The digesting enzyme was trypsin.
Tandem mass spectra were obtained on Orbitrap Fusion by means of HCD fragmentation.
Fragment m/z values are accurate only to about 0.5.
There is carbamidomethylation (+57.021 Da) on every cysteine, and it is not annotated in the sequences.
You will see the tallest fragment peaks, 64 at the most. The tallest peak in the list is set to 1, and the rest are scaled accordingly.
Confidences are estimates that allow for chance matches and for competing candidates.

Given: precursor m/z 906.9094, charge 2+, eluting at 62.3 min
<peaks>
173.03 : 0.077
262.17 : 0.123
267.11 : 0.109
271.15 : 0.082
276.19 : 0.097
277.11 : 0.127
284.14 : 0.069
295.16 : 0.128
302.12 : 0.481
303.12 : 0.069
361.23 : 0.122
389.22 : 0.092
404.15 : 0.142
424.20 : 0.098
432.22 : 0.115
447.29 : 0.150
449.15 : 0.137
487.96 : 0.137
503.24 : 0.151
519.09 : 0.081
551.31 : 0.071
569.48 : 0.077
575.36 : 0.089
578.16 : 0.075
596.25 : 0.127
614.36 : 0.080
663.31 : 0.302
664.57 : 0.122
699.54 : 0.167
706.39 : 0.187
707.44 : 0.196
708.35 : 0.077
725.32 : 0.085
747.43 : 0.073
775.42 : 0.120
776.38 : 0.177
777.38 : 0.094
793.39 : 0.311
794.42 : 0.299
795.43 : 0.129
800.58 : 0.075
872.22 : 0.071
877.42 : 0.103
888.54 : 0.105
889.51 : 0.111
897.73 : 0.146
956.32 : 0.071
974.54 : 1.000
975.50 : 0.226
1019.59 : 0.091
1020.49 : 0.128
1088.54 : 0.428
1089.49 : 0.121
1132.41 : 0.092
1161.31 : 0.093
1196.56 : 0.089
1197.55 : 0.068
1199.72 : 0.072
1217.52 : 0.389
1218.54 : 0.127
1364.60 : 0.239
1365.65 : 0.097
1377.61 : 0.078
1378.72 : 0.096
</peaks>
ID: DGEFFENPTICAAVDK (0.99)
Elemental formula: C79H117N19O28S; Precursor error: +0.3 ppm; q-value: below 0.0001; Observed mass: 1811.804 Da; Residues the ladder does not order: D1-G2, D15-K16
What each peak is: 173.03 -> b2; 262.17 -> y2; 284.14 -> b3-H2O; 302.12 -> b3; 361.23 -> y3; 432.22 -> y4; 449.15 -> b4; 487.96 -> y9 2+; 503.24 -> y5; 578.16 -> b5-H2O; 596.25 -> b5; 663.31 -> y6; 725.32 -> b6; 747.43 -> y13-H2O 2+; 776.38 -> y7; 777.38 -> y7 iso1; 877.42 -> y8; 897.73 -> p-H2O 2+; 974.54 -> y9; 975.50 -> y9 iso1; 1088.54 -> y10; 1089.49 -> y10 iso1; 1132.41 -> b10-H2O; 1199.72 -> y11-H2O; 1217.52 -> y11; 1218.54 -> y11 iso1; 1364.60 -> y12; 1365.65 -> y12 iso1